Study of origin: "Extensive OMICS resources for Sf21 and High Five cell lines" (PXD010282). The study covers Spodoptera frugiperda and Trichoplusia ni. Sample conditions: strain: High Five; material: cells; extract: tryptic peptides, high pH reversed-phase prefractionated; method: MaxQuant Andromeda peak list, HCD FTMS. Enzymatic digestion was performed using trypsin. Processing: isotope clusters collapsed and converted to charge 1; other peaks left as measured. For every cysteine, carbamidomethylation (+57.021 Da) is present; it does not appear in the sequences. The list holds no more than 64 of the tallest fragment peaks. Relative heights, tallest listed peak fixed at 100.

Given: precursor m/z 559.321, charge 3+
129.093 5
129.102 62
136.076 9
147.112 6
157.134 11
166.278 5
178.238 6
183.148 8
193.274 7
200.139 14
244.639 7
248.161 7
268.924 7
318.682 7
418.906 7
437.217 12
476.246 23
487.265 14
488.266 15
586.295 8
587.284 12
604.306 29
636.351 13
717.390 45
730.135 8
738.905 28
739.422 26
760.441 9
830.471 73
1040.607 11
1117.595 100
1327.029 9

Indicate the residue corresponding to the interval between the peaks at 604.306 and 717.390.
The observed gap, 113.084, agrees with the residue mass of leucine or isoleucine (L/I), 113.084.

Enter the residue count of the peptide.
Peptide length = 15 residues.

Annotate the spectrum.
147.112 (y1 +K); 248.161 (y2 +T); 476.246 (y4 +NN); 604.306 (y5 +Q); 717.390 (y6 +I); 830.471 (y7 +L); 1040.607 (y9 +PL); 738.905 (y13++); 200.139 (b2 +AK); 636.351 (b6); 318.682 (b6++); 129.102 (y1-H2O); 586.295 (y5-H2O); 587.284 (y5-NH3); 437.217 (internal-PPNQ)

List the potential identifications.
{"AKPPNQPLLIQNNTK": "confident"}

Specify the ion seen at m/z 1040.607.
What appears at m/z 1040.607 is y9, namely the last 9 residues (PLLIQNNTK), charge 1+.